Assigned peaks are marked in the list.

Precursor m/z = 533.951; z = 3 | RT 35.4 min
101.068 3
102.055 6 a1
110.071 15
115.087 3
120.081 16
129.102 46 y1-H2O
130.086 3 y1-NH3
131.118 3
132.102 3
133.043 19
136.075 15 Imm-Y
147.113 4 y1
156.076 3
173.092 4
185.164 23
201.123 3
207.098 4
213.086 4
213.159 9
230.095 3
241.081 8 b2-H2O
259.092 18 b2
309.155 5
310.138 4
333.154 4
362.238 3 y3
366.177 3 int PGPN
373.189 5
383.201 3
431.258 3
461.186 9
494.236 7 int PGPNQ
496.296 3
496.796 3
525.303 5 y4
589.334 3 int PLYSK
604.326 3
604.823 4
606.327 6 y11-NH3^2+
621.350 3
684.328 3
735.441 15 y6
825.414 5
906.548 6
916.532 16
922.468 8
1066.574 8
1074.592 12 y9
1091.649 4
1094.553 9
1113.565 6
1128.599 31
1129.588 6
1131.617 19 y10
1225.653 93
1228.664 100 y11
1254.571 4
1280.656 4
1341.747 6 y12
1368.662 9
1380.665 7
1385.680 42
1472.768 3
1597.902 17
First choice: EEIPGPNQPLYSKK
Estimated probability: 0.99
PTMs: none; Theoretical neutral mass: 1598.8304 Da; Matched intensity: 39%; Bond coverage: 8 of 13; Protein: Gastrokine-1 (Gkn1, Q9CR36); Position in protein: 149-162; Neutral mass: 1598.831 Da; Order not fixed by the main ion series: P6-Q8, P9-L10, S12-K13

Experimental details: Origin (species): Mus musculus. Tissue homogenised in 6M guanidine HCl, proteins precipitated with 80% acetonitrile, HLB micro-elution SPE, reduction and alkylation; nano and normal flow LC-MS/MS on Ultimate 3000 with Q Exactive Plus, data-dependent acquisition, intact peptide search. Sample conditions: extract: 80% acetonitrile supernatant, HLB solid phase extraction, reduced and alkylated peptides. No enzymatic digestion preceded the measurement of these peptides.